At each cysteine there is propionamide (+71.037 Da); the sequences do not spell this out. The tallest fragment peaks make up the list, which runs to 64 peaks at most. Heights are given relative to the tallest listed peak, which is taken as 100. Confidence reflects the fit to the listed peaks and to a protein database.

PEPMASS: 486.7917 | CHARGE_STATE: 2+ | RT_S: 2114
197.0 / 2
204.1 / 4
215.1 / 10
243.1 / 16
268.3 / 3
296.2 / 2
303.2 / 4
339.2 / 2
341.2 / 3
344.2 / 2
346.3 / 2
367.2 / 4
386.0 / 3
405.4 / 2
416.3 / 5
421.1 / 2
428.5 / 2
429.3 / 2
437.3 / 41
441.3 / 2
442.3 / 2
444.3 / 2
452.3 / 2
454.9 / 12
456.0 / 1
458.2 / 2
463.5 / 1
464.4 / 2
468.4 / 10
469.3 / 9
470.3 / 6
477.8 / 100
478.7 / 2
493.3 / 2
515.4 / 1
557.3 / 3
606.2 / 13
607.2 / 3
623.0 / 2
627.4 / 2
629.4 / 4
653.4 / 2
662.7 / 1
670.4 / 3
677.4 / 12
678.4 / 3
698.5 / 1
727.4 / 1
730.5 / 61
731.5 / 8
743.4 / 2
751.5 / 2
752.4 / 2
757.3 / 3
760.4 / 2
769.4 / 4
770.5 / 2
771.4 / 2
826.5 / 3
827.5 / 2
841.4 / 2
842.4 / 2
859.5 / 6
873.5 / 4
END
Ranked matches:
#1 IETNVIVGK 99%
Mods: none; Elemental formula: C43H77N11O14; Precursor mass error: +3.8 ppm; Bond coverage: 8 of 8; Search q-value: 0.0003; Protein: Glutamate synthase (aspB1, Q18C58); Location: 207-215; Organism: Clostridioides difficile; Order taken from the database: none
Annotated peaks: 204.1 (y(2)); 303.2 (y(3)); 416.3 (y(4)); 629.4 (y(6)); 730.5 (y(7)); 859.5 (y(8)); 243.1 (b(2)); 344.2 (b(3)); 458.2 (b(4)); 557.3 (b(5)); 670.4 (b(6)); 769.4 (b(7)); 826.5 (b(8)); 841.4 (y(8)-18); 215.1 (a(2)); 477.8 (precursor-18^2); 731.5 (y(7)+i); 770.5 (b(7)+i); 827.5 (b(8)+i)

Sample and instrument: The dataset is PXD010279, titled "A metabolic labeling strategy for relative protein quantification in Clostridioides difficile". The sample material stems from Clostridioides difficile 630. The sample: strain: 630Δerm; material: cells; extract: cytosolic protein fraction; medium: brain heart infusion (BHI) complex medium; time: late exponential phase; internal standard: 15N-labelled cells grown on 15N-CDCM. For digestion, trypsin was used. Data were collected with CID fragmentation on LTQ Orbitrap Velos. Fragment tolerance: 0.5 m/z.